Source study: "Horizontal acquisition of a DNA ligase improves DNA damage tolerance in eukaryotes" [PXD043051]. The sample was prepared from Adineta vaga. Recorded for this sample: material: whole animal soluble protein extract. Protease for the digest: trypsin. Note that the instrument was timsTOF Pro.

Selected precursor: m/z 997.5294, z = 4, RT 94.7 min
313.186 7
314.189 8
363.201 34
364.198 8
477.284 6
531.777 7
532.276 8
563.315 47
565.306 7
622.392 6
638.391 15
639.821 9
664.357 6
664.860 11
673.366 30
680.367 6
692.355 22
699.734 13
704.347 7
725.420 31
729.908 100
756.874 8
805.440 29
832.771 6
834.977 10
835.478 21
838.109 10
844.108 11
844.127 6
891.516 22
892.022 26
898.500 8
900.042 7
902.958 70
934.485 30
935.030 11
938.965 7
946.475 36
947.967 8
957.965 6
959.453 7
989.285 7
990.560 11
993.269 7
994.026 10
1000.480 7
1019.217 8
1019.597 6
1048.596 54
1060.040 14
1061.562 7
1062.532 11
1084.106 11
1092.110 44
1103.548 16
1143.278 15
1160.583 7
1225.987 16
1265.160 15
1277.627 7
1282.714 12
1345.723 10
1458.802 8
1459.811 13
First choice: no peptide assigned